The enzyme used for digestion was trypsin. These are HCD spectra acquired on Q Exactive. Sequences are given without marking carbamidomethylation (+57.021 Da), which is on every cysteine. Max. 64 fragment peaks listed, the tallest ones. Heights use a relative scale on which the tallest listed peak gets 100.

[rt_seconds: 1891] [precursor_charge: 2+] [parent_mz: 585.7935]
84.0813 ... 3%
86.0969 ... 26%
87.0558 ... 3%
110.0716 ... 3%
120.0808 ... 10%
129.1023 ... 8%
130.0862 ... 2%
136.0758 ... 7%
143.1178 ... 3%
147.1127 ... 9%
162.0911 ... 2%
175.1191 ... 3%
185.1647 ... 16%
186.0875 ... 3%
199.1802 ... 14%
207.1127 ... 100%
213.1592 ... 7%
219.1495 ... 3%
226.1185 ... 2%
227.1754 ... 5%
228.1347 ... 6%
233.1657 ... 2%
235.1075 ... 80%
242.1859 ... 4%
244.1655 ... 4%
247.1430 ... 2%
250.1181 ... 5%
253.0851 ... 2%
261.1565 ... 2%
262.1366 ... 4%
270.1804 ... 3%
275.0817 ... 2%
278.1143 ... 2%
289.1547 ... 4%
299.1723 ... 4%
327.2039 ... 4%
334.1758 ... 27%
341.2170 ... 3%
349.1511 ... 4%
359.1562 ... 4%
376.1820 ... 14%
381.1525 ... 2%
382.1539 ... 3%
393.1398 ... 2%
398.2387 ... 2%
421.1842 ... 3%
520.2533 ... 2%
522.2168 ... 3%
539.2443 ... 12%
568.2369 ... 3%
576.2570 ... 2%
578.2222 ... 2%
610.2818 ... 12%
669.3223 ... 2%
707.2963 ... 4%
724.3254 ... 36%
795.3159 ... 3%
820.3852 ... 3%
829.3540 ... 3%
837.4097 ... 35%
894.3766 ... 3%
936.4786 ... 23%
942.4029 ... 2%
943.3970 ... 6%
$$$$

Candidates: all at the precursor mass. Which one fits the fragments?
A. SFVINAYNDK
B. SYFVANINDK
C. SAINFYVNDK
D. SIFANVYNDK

Option A: SFVINAYNDK.

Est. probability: 0.99
Peak identities: 207.1127 = a2+; 235.1075 = b2+; 724.3254 = y6+; 837.4097 = y7+; 334.1758 = b3+; 86.0969 = imm L/I; 936.4786 = y8+; 185.1647 = int(VI-CO); 376.1820 = y3+; 610.2818 = y5+; 539.2443 = y4+; 120.0808 = imm F; 147.1127 = y1+; 129.1023 = y1-H2O+; 136.0758 = imm Y; 213.1592 = int(VI); 228.1347 = int(IN); 250.1181 = int(YN-CO); 299.1723 = int(INA); 707.2963 = y6-NH3+; 262.1366 = y2+; 359.1562 = y3-NH3+; 327.2039 = int(VIN); 349.1511 = int(NAY); 522.2168 = y4-NH3+; 186.0875 = int(NA); 219.1495 = int(FV-CO); 84.0813 = imm K-NH3; 820.3852 = y7-NH3+; 87.0558 = imm N; 398.2387 = int(VINA); 130.0862 = y1-NH3+; 247.1430 = int(FV); 278.1143 = int(YN); 393.1398 = int(YND)